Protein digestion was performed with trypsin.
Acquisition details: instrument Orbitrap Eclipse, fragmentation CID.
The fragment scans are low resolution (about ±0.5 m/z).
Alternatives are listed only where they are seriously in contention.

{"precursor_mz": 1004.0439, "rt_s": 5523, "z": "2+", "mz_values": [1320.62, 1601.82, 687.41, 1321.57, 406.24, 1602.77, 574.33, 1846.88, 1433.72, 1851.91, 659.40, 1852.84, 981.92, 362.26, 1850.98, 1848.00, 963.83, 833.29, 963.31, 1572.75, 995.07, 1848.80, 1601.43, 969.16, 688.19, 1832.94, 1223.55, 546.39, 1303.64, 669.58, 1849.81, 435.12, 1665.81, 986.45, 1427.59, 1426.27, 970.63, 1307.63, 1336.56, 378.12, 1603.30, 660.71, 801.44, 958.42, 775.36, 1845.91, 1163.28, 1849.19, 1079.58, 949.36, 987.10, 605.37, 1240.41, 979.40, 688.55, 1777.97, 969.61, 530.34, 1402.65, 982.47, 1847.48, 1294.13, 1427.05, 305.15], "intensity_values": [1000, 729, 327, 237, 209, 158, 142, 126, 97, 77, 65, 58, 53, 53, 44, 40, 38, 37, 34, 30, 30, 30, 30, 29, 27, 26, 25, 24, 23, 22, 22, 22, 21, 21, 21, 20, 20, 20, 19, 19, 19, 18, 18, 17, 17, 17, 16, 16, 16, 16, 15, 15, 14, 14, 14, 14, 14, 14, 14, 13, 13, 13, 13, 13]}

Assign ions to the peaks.
b1 = 406.24 | y3 = 435.12 | y4-H2O = 530.34 | a3 = 546.39 | b3 = 574.33 | y5 = 605.37 | a4 = 659.40 | b4-H2O = 669.58 | b4 = 687.41 | prec-H2O^2 = 995.07 | y10 = 1223.55 | y11-NH3 = 1303.64 | y11 = 1320.62 | y11 iso1 = 1321.57 | b10 = 1402.65 | y12 = 1433.72 | b12 = 1572.75 | y14 = 1601.82 | y14 iso1 = 1602.77 | b14 = 1832.94

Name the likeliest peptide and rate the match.
[TMTpro]-TPAIPSGC[Carbamidomethyl]QWGIFLR (near certain, 99%)

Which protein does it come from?
maltose alpha-D-glucosyltransferase (KY5_5578c, A0A291QGE8), residues 313 to 327.

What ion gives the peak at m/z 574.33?
mz=574.33; ion=b3; description=the first 3 residues (TPA), charge 1+

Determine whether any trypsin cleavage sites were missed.
Zero missed sites.